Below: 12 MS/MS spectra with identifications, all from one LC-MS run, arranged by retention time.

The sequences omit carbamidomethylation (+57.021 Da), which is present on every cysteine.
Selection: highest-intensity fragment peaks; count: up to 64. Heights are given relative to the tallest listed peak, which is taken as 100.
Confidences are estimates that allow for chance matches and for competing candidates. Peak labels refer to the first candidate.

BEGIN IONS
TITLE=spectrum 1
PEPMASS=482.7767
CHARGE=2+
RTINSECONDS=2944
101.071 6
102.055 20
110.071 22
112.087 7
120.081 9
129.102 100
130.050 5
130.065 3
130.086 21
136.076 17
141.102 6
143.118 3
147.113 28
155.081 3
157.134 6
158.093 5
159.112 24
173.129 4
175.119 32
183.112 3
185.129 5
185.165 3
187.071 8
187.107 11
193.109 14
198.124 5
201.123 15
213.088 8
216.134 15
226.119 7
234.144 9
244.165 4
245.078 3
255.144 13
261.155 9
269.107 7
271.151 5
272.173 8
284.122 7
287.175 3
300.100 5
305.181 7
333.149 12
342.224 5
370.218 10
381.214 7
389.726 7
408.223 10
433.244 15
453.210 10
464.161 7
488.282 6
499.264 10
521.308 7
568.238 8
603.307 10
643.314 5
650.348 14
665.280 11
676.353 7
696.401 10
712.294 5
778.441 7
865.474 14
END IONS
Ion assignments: 147.113: y(1) +K, 261.155: y(2) +N, 408.223: y(3) +F, 521.308: y(4) +I, 650.348: y(5) +E, 778.441: y(6) +K, 389.726: y(6)++, 865.474: y(7) +S, 433.244: y(7)++, 187.107: b(2) +VS, 129.102: y(1)-H2O, 130.086: y(1)-NH3, 381.214: y(6)-NH3++, 159.112: a(2), 102.055: Imm-E, 120.081: Imm-F
First choice: VSKEIFNK, 0.99
Chemical formula: C44H73N11O13

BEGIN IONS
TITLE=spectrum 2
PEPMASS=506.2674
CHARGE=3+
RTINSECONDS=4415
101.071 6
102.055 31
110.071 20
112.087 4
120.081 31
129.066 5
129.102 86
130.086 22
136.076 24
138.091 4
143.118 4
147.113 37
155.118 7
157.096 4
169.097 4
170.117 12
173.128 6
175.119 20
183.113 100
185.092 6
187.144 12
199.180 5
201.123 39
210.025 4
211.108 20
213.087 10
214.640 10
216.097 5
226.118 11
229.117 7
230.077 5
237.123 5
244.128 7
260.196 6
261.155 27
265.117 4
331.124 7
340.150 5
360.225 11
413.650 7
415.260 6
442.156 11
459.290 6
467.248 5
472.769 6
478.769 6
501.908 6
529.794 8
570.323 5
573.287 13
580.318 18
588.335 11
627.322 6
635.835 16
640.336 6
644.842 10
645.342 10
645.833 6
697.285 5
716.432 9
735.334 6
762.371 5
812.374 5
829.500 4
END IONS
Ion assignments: 147.113: y(1) +K, 261.155: y(2) +N, 360.225: y(3) +V, 459.290: y(4) +V, 588.335: y(5) +E, 716.432: y(6) +K, 829.500: y(7) +L, 415.260: y(7)++, 472.769: y(8)++ +D, 529.794: y(9)++ +N, 580.318: y(10)++ +T, 644.842: y(11)++ +Q(deam), 229.117: b(2) +EV, 129.102: y(1)-H2O, 130.086: y(1)-NH3, 244.128: y(2)-NH3, 570.323: y(5)-H2O, 635.835: y(11)-H2O++, 211.108: b(2)-H2O, 340.150: b(3)-H2O, 102.055: a(1), 201.123: a(2), 331.124: internal TND, 645.342: y(11)++ iso1
First choice: EVQ(deam)TNDLKEVVNK, 0.99
Chemical formula: C64H109N17O25

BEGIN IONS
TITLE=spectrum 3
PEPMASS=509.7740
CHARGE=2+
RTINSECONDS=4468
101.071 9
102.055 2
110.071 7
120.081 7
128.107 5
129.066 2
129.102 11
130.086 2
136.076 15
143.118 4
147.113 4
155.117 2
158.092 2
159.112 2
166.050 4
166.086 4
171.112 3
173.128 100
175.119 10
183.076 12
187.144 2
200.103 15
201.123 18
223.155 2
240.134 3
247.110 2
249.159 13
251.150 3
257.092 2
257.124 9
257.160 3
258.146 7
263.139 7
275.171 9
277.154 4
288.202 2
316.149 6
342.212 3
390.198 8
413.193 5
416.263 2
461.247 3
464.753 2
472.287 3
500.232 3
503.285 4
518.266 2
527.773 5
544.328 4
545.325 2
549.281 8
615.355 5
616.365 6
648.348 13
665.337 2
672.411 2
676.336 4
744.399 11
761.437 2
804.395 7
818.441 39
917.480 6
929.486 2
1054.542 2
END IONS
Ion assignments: 175.119: y(1) +R, 288.202: y(2) +L, 549.281: y(4) +TC, 648.348: y(5) +V, 761.437: y(6) +I, 200.103: b(2) +AQ, 257.124: b(3) +G, 158.092: y(1)-NH3, 744.399: y(6)-NH3, 929.486: y(8)-NH3, 464.753: y(8)-H2O++, 183.076: b(2)-NH3, 101.071: Imm-Q
First choice: AQGIVTCLR at M+1, 0.90; or TVSDLIDQK, 0.05
Chemical formula: C42H76N14O13S

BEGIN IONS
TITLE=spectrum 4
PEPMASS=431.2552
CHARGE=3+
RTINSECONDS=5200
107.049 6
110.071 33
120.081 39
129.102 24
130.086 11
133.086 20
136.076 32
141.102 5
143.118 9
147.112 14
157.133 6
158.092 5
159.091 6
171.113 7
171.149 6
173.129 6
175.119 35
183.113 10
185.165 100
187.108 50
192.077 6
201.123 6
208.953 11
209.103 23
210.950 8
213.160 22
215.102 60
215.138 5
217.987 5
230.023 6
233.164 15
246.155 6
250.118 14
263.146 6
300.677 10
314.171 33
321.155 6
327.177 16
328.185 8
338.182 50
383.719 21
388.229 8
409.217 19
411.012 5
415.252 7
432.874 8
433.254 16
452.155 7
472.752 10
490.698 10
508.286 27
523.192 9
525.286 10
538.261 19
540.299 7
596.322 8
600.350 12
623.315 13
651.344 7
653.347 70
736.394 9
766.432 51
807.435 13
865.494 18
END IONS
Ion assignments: 175.119: y(1) +R, 388.229: y(3) +NV, 525.286: y(4) +H, 263.146: y(4)++, 596.322: y(5) +A, 653.347: y(6) +G, 327.177: y(6)++, 766.432: y(7) +L, 383.719: y(7)++, 865.494: y(8) +V, 433.254: y(8)++, 540.299: y(10)++ +N(deam)V, 213.160: b(2) +LV, 328.185: b(3) +N(deam), 158.092: y(1)-NH3, 185.165: a(2), 314.171: internal VN(deam)V, 110.071: Imm-H
First choice: LVN(deam)VVLGAHNVR, 0.99
Chemical formula: C57H98N18O16

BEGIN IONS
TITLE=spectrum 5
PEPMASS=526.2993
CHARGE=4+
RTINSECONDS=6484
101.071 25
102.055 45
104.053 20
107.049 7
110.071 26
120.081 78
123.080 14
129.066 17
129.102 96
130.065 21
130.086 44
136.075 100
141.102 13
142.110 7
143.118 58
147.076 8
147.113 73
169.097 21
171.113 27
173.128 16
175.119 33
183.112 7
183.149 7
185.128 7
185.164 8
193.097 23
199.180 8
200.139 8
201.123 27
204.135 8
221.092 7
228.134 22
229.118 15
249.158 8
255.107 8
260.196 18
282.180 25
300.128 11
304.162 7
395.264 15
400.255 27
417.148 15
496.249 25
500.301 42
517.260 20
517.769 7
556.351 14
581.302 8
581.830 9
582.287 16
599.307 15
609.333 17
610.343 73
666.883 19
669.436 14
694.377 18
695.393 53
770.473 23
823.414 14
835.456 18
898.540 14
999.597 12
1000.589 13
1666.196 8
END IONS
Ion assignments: 147.113: y(1) +K, 400.255: y(4) +PGV, 556.351: y(5) +R, 669.436: y(6) +L, 898.540: y(8) +QT, 999.597: y(9) +T, 500.301: y(9)++, 581.830: y(10)++ +Y, 610.343: y(11)++ +G, 666.883: y(12)++ +L, 695.393: y(13)++ +G, 599.307: b(6), 129.102: y(1)-H2O, 130.086: y(1)-NH3, 581.302: b(6)-H2O, 582.287: b(6)-NH3, 694.377: b(7)-H2O, 228.134: internal GLG, 300.128: internal NNA, 101.071: Imm-Q, 136.075: Imm-Y
First choice: VNNASLIGLGYTQTLRPGVK at M+1, 0.90
Chemical formula: C93H157N27O28

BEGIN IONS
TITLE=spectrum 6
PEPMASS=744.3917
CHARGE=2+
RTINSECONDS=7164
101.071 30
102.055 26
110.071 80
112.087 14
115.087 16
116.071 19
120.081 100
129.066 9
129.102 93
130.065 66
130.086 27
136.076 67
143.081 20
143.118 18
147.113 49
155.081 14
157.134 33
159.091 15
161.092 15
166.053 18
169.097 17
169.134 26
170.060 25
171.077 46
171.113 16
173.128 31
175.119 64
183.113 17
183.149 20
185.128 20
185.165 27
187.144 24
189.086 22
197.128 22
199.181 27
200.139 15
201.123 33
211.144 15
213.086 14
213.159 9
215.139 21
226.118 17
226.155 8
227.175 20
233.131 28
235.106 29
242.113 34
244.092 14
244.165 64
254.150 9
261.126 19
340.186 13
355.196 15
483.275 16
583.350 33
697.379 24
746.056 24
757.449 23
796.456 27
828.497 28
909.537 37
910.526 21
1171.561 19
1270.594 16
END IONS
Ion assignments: 147.113: y(1) +K, 244.165: y(2) +P, 583.350: y(5) +PLE, 697.379: y(6) +N, 796.456: y(7) +V, 909.537: y(8) +L, 189.086: b(2) +ST, 129.102: y(1)-H2O, 130.086: y(1)-NH3, 226.155: y(2)-H2O, 355.196: y(3)-H2O, 171.077: b(2)-H2O, 242.113: b(3)-H2O, 161.092: a(2), 244.092: internal AGN(deam), 340.186: internal PLE, 102.055: Imm-E, 120.081: Imm-F
First choice: STAGN(deam)FLVNPLEPK, 0.98
Chemical formula: C67H106N16O22

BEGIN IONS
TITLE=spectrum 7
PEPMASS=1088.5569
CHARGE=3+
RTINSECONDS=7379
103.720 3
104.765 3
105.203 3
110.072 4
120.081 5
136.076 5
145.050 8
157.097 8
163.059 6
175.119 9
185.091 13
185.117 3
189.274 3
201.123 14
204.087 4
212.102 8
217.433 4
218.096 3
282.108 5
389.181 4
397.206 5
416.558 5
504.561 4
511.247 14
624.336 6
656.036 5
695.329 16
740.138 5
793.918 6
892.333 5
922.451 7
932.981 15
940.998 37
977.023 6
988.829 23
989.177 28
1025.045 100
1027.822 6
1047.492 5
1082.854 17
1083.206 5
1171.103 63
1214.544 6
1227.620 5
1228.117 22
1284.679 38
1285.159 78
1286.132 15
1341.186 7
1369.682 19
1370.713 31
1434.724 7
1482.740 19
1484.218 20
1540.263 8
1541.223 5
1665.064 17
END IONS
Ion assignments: 175.119: y(1) +R, 940.998: y(17)++, 1025.045: y(19)++ +PA, 1171.103: y(21)++ +YE, 1227.620: y(22)++ +I, 1284.679: y(23)++ +N, 1341.186: y(24)++ +I, 1482.740: y(27)++ +PEG, 185.091: b(2) +SP, 695.329: b(7), 922.451: b(9) +NI, 282.108: b(3)-NH3, 157.097: a(2), 212.102: internal PN, 397.206: internal PEGI, 511.247: internal PEGIN, 624.336: internal PEGINI, 120.081: Imm-F, 136.076: Imm-Y, 1228.117: y(22)++ iso1
First choice: SPNPEGINIYEPAPPTGPTQRPLETLGNFR at M+1, 0.90
Chemical formula: C145H224N40O46

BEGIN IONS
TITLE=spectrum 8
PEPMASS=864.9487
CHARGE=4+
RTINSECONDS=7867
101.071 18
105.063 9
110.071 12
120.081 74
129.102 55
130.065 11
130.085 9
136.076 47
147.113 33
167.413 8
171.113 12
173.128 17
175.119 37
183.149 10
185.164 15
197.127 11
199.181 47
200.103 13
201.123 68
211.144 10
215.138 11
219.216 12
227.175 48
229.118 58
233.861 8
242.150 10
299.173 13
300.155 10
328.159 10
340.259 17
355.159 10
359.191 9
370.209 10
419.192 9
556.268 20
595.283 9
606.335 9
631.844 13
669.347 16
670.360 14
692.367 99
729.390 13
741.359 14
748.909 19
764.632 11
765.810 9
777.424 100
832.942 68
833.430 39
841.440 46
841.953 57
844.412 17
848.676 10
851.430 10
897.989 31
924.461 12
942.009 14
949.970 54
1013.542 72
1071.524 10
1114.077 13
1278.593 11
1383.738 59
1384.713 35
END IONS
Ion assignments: 175.119: y(1) +R, 729.390: y(6), 844.412: y(7) +D, 1383.738: y(12), 692.367: y(12)++, 748.909: y(13)++ +L, 777.424: y(14)++ +G, 841.440: y(15)++ +Q, 897.989: y(16)++ +I, 1013.542: y(19)++ +GSS, 229.118: b(2) +DI, 300.155: b(3) +A, 556.268: b(5) +QQ, 669.347: b(6) +L, 832.942: y(15)-NH3++, 851.430: b(8)-NH3, 201.123: a(2), 171.113: internal LG, 183.149: internal LP-CO, 200.103: internal AQ, 211.144: internal LP, 242.150: internal QL, 328.159: internal AQQ, 359.191: internal TSLG, 370.209: internal QQL, 101.071: Imm-Q
First choice: DIAQQLQATCTSLGSSIQGLPTNVKDQVQQAR at M+1, 0.90
Chemical formula: C143H243N45O52S

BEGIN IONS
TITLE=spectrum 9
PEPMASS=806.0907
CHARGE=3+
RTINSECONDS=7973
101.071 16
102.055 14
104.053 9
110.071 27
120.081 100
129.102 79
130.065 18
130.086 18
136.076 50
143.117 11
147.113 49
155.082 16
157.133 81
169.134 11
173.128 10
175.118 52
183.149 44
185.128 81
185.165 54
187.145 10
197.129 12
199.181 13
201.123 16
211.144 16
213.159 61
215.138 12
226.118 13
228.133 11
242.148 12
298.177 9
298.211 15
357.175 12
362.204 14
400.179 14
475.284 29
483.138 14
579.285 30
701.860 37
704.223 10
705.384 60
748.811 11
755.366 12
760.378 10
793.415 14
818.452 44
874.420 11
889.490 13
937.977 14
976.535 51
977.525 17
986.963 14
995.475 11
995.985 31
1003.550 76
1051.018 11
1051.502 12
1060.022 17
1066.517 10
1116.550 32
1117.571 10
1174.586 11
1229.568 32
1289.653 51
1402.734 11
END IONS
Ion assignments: 147.113: y(1) +K, 362.204: y(3) +NT, 475.284: y(4) +L, 705.384: y(6) +TE, 818.452: y(7) +L, 889.490: y(8) +A, 976.535: y(9) +S, 937.977: y(17)++, 185.128: b(2) +AL, 298.211: b(3) +I, 129.102: y(1)-H2O, 130.086: y(1)-NH3, 1051.018: y(19)-NH3++, 755.366: b(14)-NH3++, 157.133: a(2), 298.177: internal PLS, 357.175: internal IQD, 101.071: Imm-Q, 102.055: Imm-E
First choice: ALIQDIRDCSGPLSALTELNTK at M+1, 0.85; or ALIQ(deam)DIRDCSGPLSALTELNTK, 0.05
The 1 Da shift has two readings: isotope or deamidation.
Chemical formula: C102H175N29O36S

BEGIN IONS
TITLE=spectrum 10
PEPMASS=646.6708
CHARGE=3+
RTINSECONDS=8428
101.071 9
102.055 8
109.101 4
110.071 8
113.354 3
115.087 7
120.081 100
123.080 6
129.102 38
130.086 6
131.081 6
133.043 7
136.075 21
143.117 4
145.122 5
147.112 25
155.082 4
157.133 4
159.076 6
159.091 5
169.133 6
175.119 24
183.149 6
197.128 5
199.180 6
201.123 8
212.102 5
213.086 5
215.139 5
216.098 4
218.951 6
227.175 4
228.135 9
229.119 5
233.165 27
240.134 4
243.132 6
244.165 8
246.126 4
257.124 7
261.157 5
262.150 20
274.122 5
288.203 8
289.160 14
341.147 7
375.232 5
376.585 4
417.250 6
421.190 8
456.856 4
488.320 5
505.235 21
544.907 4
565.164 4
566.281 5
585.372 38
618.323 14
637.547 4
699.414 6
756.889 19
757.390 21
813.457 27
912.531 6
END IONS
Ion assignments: 175.119: y(1) +R, 262.150: y(2) +S, 375.232: y(3) +I, 488.320: y(4) +L, 585.372: y(5) +P, 699.414: y(6) +N, 813.457: y(7) +N, 912.531: y(8) +V, 261.157: b(2) +FL, 421.190: b(3) +C, 233.165: a(2), 101.071: Imm-Q, 102.055: Imm-E, 120.081: Imm-F, 133.043: Imm-C(cam)
First choice: FLCLEFSQVNNPLISR at M+1, 0.90
Chemical formula: C87H137N23O25S

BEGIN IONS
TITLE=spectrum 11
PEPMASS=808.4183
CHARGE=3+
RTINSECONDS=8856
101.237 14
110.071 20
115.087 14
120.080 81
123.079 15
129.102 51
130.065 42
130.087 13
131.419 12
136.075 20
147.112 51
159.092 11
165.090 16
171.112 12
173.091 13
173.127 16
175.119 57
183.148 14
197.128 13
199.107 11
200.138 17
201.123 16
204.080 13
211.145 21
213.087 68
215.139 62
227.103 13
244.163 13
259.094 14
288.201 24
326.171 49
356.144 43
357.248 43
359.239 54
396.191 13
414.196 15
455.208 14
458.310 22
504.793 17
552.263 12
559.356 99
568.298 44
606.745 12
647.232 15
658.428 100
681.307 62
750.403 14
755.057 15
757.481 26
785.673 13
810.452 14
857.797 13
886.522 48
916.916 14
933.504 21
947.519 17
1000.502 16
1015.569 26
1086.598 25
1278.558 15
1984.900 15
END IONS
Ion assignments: 175.119: y(1) +R, 288.201: y(2) +L, 359.239: y(3) +A, 458.310: y(4) +V, 559.356: y(5) +T, 658.428: y(6) +V, 757.481: y(7) +V, 886.522: y(8) +E, 1015.569: y(9) +E, 1086.598: y(10) +A, 750.403: y(14)++, 455.208: b(4), 568.298: b(5) +L, 215.139: a(2), 326.171: internal IPD, 356.144: internal PEE, 414.196: internal PSQT, 552.263: internal PDLPE, 681.307: internal PDLPEE
First choice: EIPDLPEEPSQTAEEVVTVALR at M+1, 0.90
Chemical formula: C105H172N26O39

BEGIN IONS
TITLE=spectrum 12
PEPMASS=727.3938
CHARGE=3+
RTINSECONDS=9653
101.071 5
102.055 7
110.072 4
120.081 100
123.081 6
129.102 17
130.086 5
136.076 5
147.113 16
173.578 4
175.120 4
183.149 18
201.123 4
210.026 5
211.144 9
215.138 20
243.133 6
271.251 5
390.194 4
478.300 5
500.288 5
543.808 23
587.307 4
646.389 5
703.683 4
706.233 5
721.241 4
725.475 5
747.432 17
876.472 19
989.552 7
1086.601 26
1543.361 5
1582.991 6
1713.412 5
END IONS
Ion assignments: 147.113: y(1) +K, 478.300: y(4) +FAI, 646.389: y(6) +PA, 747.432: y(7) +T, 876.472: y(8) +E, 989.552: y(9) +L, 1086.601: y(10) +P, 543.808: y(10)++, 243.133: b(2) +EL, 390.194: b(3) +F, 129.102: y(1)-H2O, 130.086: y(1)-NH3, 102.055: a(1), 215.138: a(2), 183.149: internal PL-CO, 211.144: internal PL, 101.071: Imm-Q, 120.081: Imm-F
First choice: ELFVQSEIFPLETPAFAIK at M+1, 0.90
Chemical formula: C105H159N21O29

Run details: Sample: Homo sapiens. Sample conditions: strain: primary erythroid progenitor (CFU-E) cells; material: whole cell lysate; clinical group: healthy donor; treatment: unstimulated, growth factor deprived; method: label-free LC-MS/MS, Q Exactive. The proteins underwent trypsin digestion. Tandem mass spectra were obtained by HCD.